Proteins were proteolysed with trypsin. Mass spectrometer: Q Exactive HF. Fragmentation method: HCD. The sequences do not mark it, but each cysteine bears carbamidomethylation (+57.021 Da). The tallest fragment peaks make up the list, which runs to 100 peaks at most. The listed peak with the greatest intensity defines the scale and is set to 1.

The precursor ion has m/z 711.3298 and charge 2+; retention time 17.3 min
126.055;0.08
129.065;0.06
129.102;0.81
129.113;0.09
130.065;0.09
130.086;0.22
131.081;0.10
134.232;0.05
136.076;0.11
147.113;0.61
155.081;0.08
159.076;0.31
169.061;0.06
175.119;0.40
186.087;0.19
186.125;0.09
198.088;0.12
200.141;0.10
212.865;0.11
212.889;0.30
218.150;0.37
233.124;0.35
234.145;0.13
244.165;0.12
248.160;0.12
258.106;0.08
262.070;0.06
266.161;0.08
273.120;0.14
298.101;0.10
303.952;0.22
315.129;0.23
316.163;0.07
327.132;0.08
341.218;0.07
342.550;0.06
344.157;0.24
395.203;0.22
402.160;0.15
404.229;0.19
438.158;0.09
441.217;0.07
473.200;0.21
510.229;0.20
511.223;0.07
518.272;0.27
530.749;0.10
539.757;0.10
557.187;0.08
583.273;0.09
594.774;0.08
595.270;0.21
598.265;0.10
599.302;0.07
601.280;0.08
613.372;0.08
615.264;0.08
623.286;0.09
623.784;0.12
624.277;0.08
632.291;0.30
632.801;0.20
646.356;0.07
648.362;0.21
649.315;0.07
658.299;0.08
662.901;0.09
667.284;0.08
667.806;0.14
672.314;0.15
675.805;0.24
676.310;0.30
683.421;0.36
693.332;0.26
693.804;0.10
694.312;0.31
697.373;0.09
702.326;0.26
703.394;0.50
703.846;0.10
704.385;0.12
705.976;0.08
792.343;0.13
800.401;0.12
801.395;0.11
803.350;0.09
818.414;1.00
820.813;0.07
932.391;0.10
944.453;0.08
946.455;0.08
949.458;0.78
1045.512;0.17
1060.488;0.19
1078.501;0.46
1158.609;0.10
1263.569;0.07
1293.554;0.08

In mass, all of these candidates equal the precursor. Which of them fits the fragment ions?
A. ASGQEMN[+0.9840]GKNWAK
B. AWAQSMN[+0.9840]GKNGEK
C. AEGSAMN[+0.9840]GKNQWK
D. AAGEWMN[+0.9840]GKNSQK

A, which is ASGQEMN[+0.9840]GKNWAK. Number of matched b and y ions: 15 for A, 2 for B, 4 for C and 2 for D.

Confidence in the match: almost certain, 98%
Peak annotations:
129.102,y1-H2O
130.086,y1-NH3
131.081,a2
147.113,y1
159.076,b2
186.087,internal-GQ
186.125,internal-GK
198.088,b3-H2O
200.141,y2-H2O
218.150,y2
258.106,internal-QE
273.120,internal-SGQ
315.129,internal-GQE
316.163,a4
327.132,b4-NH3
344.157,b4
402.160,internal-SGQE
404.229,y3
473.200,b5
518.272,y4
530.749,y9-H2O++
539.757,y9++
594.774,y10-H2O++
595.270,y10-NH3++
623.286,y11-H2O++
623.784,y11-NH3++
632.291,y11++
675.805,y12++
676.310,y12++ M+1
702.326,precursor-H2O++
703.394,y6
801.395,y7-NH3
818.414,y7
949.458,y8
1060.488,y9-H2O
1078.501,y9
1263.569,y11